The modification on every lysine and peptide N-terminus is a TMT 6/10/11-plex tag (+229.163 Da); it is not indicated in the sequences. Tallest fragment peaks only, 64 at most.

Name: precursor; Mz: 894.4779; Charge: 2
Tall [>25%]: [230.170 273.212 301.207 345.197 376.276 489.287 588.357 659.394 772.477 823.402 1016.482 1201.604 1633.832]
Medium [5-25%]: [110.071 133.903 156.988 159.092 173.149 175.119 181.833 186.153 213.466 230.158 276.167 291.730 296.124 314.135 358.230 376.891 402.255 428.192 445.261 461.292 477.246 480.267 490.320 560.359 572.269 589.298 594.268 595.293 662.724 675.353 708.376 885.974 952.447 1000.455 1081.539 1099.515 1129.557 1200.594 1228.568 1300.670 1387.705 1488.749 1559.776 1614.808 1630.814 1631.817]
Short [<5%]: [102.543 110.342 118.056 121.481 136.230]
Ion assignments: y1 175.119 | y2 276.167 | y5 589.298 | y9 1016.482 | y10 1129.557 | y11 1200.594 | b1 301.207 | b2 402.255 | b3 489.287 | b4 588.357 | b5 659.394 | b6 772.477 | y5-NH3 572.269 | a1 273.212 | a3 461.292 | a4 560.359 | precursor-NH3 2+ 885.974 | int. PSE-H2O 296.124 | int. PSE 314.135 | int. PGWS 428.192 | imm. W 159.092 | intact tag 230.170
Top candidate: ATSVALPGWSPSETR (99%)
Formula: C76[13C]4H127N20[15N]O25; Calculated monoisotopic mass: 1786.9417 Da; Cleavages seen: 9 of 14; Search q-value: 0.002; Protein: Serine/threonine-protein kinase N2 (PKN2, A0A8I3PD08); Location: 377-391; Protein's organism: Canis lupus; Observed mass: 1786.941 Da; Order not fixed by the main ion series: P7-S10, P11-E13

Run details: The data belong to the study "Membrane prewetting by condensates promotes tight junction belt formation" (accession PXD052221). The sample analysed here came from Canis lupus familiaris. Sample details: strain: MDCK-II. The digest was prepared with trypsin. Instrument = Orbitrap Fusion Lumos.